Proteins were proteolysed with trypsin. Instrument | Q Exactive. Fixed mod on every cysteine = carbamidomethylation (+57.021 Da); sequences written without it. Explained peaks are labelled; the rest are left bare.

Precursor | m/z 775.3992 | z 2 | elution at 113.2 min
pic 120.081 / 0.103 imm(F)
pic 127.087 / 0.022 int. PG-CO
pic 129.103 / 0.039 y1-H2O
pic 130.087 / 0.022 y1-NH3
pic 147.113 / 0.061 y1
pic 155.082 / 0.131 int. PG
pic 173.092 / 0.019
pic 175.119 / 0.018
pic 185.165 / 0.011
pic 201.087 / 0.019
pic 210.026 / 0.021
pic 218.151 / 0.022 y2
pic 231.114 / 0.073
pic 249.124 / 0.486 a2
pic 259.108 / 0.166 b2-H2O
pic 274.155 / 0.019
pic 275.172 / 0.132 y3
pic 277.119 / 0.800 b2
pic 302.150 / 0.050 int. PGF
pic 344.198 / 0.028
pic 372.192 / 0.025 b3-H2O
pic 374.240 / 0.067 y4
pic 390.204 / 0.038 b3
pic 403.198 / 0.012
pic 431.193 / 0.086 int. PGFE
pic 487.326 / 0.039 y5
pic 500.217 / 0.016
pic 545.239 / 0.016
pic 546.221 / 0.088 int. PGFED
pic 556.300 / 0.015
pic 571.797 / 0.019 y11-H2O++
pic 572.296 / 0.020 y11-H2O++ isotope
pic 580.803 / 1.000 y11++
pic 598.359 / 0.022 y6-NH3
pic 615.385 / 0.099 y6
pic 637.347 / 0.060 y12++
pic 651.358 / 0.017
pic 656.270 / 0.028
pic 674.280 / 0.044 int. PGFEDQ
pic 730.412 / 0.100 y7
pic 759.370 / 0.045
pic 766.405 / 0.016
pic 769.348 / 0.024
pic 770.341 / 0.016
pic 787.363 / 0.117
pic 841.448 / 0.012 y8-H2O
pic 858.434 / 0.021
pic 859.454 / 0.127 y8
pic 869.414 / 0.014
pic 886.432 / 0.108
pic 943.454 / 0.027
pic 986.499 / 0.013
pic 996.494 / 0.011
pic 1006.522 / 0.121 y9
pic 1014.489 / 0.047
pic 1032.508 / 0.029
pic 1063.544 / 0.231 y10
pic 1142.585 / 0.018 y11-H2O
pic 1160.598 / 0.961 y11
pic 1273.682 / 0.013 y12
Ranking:
#1 EFIPGFEDQLVGAK (prob. 99%)
Mods: none | Calculated monoisotopic mass: 1548.7824 Da | Mass error: +0.9 ppm | Share of listed intensity explained: 87% | Bonds covered: 12 of 13 | Measured neutral mass: 1548.784 Da